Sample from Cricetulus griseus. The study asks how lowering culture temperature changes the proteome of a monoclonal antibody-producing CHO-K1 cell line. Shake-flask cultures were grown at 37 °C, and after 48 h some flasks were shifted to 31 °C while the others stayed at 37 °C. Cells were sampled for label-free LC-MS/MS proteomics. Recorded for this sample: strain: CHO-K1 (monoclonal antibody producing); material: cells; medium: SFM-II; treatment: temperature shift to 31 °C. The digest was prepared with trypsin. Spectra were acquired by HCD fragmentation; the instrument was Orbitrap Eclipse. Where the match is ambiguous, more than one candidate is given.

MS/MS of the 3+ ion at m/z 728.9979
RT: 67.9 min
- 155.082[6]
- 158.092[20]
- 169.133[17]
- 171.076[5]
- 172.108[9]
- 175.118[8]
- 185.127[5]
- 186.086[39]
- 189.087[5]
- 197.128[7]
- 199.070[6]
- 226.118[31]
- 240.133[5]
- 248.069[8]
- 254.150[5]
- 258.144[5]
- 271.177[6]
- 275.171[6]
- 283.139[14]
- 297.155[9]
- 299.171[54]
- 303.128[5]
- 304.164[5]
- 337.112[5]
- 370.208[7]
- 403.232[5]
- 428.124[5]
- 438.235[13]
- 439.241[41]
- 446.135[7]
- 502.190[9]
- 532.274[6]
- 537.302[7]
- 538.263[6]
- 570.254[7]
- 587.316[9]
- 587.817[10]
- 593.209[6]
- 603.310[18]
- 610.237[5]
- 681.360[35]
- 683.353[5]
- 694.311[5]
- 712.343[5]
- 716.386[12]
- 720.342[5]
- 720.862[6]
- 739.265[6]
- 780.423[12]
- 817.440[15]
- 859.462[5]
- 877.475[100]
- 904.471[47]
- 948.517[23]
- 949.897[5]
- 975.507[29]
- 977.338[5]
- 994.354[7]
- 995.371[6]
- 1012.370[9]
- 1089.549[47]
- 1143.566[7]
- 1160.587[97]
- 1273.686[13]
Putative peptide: ESSC(cam)FQDTGPQAPVGSVYQK
Certainty: 0.90
Precursor mass error: -3.4 ppm; Explained intensity: 36%; Bonds covered: 9 of 19; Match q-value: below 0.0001; Observed mass: 2183.972 Da; Residues whose order the peaks leave open: E1-Q6, D7-G9, P10-Q11, G15-S16, Q19-K20
Fragment annotation: y2 +QK (275.17), y3 +Y (438.24), y4 +V (537.30), y6 +GS (681.36), y7 +V (780.42), y8 +P (877.48), y8++ (439.24), y9 +A (948.52), y11++ +PQ (587.32), b6 (739.27), b9 +DTG (1012.37), y2-NH3 (258.14), y8-H2O (859.46), b2-H2O (199.07), b4-H2O (446.14), b5-H2O (593.21), b9-H2O (994.35), a2 (189.09), int(PVG) (254.15), int(GPQ) (283.14), int(PQA) (297.16), y11++ isotope (587.82)
Probable co-eluting peptide: NAIANASTLAEVER (2+, m/z 729.88): y1 (175.12), b2 (186.09), b3 (299.17), b4 (370.21), y3 (403.23), y4 (532.27), y5 (603.31), y7 (817.44), y8 (904.47), y9 (975.51), y10 (1089.55), y11 (1160.59)